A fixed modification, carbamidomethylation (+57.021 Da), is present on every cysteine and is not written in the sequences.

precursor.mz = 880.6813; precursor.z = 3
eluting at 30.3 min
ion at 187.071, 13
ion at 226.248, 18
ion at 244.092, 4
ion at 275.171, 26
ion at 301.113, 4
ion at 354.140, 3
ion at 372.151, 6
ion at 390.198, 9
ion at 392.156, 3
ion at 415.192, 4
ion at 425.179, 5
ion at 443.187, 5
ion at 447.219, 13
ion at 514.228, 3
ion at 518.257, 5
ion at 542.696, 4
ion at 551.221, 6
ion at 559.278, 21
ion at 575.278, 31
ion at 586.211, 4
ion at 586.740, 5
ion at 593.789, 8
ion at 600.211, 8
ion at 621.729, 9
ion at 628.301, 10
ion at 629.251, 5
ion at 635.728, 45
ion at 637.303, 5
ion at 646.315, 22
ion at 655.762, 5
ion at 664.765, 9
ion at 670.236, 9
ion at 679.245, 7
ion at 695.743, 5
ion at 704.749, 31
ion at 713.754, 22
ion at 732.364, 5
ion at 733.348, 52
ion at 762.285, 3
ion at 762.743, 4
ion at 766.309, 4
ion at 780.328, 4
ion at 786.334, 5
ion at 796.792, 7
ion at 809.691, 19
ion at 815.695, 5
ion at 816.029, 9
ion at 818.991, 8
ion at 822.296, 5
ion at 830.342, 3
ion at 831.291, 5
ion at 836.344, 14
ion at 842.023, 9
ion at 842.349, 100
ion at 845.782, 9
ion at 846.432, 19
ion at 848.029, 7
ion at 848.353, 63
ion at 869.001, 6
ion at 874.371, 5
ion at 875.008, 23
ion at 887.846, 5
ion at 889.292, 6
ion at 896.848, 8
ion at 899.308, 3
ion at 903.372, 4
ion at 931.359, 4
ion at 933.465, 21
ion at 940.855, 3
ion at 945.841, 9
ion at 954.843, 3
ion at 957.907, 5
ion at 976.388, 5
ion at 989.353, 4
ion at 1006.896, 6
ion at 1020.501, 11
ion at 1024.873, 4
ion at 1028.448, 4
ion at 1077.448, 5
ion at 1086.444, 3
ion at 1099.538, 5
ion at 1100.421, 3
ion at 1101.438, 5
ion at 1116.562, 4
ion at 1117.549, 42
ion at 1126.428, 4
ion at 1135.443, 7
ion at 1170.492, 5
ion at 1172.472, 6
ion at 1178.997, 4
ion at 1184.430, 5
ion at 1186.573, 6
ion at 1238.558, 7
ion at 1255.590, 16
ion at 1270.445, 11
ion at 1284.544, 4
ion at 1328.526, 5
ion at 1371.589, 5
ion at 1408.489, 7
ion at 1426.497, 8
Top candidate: GEGGAAADHHS[Phospho]EASS[Phospho]PSSLSAGAGNGAK (0.85) or GEGGAAADHHS[Phospho]EAS[Phospho]SPSSLSAGAGNGAK (0.15)
Positional isomers that this scan does not fully resolve.
Modifications: phosphorylation on S11 and phosphorylation on S15; Formula: C98H156N34O48P2; Explained intensity: 30%; Bond coverage: 16 of 27; Protein match: Regulator of nonsense transcripts 1 homolog (UPF1, Q9FJR0); Protein positions: 62-89; Order not fixed by the main ion series: G1-E2, S11-E12, P16-L19, S20-G24, G26-K28
Peak assignments under the best match:
187.071 → b2
244.092 → b3
275.171 → y3
301.113 → b4
354.140 → b5-18
372.151 → b5
415.192 → a6
425.179 → b6-18
443.187 → b6
514.228 → b7
551.221 → b12-98^2
586.740 → b13-98^2
600.211 → b12^2
628.301 → y8-17
629.251 → b8
635.728 → b13^2
670.236 → b14-18^2
679.245 → b14^2
713.754 → b15-98^2
732.364 → y9
762.285 → b16-98^2
762.743 → b15^2
766.309 → b9
845.782 → b17-18^2
848.029 → p-98^3
875.008 → p-17^3
889.292 → b18-18^2
903.372 → b10
945.841 → b19-18^2
954.843 → b19^2
989.353 → b20-18^2
1024.873 → b21-18^2
1099.538 → y13-17
1101.438 → b12-98
1116.562 → y13
1126.428 → b24^2
1172.472 → b13-98
1270.445 → b13
1426.497 → b15-98

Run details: The sample is from Arabidopsis thaliana. Recorded for this sample: strain: Col-0; genotype: wild type; material: shoot; treatment: abscisic acid (ABA); dose: 50 µM; time: 90 min; extract: phosphopeptide enrichment (HAMMOC). The protease used was trypsin. Fragment spectra were generated by HCD and measured on Q Exactive.